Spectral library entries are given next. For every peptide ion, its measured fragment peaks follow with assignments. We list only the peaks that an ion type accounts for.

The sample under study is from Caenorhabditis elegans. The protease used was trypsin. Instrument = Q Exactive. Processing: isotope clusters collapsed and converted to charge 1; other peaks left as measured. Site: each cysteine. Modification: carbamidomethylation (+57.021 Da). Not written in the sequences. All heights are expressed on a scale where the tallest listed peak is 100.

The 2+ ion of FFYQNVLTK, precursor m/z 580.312
147.112 12 y1
248.160 12 y2
267.149 100 a2
292.128 7 int. YQ
295.142 12 b2
361.245 12 y3
406.172 7 int. YQN
505.243 10 int. YQNV
574.360 11 y5
685.383 7 y6-NH3
702.412 11 y6
865.479 54 y7
ID confidence: near certain

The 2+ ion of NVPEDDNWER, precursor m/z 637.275
175.119 13 y1
186.124 40 a2
199.107 6 int. PE-CO
214.118 4 b2
227.103 2 int. PE
522.209 2 y8-NH3 2+
604.285 6 y4
719.306 4 y5
834.339 15 y6
963.378 10 y7
1060.434 100 y8
ID confidence: near certain

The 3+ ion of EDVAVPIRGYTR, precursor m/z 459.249
143.118 4 int. VA-CO
158.092 1 y1-NH3
171.112 3 int. VA
175.118 11 y1
227.066 4 b2-H2O
245.076 7 b2
326.134 18 b3-H2O
326.681 1 y5 2+
397.171 6 b4-H2O
845.461 17 y7-NH3
862.488 100 y7
961.556 35 y8
1032.595 86 y9
1131.661 29 y10
1246.681 10 y11
ID confidence: near certain

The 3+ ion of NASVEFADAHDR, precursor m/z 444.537
141.066 26 int. AS-H2O
158.092 65 a2
159.076 4 int. AS
159.113 70 int. SV-CO
169.061 9 b2-NH3
175.119 34 y1
186.087 29 b2
187.071 4 int. AD
187.107 31 int. SV
191.117 6 int. FA-CO
201.123 18 int. VE-CO
214.106 18 y3 2+
219.112 4 int. FA
229.118 18 int. VE
249.624 20 y4 2+
255.107 10 b3-H2O
290.145 12 y2
316.150 12 int. SVE
334.141 3 y6-NH3 2+
427.205 25 y3
498.241 57 y4
613.267 64 y5
684.305 77 y6
831.373 100 y7
942.404 78 y8-H2O
960.416 68 y8
1059.482 6 y9
1146.512 4 y10
ID confidence: near certain

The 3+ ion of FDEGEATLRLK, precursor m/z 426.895
147.112 100 y1
235.108 56 a2
260.196 71 y2
263.103 34 b2
416.297 17 y3
500.283 23 y9-NH3 2+
529.382 27 y4
566.307 61 y10 2+
630.430 69 y5
701.466 95 y6
887.533 77 y8
ID confidence: near certain